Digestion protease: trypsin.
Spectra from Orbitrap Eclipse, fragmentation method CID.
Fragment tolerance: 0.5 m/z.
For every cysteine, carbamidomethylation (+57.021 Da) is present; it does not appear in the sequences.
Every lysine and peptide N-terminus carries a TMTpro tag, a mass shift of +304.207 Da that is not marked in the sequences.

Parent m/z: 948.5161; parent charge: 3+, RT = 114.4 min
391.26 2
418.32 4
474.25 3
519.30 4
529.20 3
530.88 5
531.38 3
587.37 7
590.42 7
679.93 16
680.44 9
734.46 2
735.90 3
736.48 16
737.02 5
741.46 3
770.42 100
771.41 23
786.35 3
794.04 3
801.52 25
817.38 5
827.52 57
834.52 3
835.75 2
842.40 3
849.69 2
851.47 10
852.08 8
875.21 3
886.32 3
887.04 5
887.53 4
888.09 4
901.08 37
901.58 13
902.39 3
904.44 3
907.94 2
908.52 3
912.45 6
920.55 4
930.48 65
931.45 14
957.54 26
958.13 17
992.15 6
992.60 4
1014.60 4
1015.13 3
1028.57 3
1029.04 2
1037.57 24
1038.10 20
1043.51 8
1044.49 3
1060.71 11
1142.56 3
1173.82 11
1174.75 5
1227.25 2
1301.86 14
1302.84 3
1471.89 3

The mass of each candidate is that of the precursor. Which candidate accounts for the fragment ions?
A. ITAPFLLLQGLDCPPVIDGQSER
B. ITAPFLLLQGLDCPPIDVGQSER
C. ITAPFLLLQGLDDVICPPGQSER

Answer: C

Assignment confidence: 99%
What each peak is:
y3 391.26
y7 770.42
y8 930.48
y9 1043.51
y10 1142.56
b1 418.32
b3 590.42
b5 834.52
b7 1060.71
b8 1173.82
b9 1301.86
b10(2+) 679.93
b11 1471.89
b11(2+) 736.48
b12(2+) 794.04
b13(2+) 851.47
b14(2+) 901.08
b15(2+) 957.54
b16(2+) 1037.57
b20(2+) 1227.25
y8-H2O 912.45
b16-H2O(2+) 1028.57
y7 M+1 771.41
y8 M+1 931.45
y9 M+1 1044.49
b8 M+1 1174.75
b9 M+1 1302.84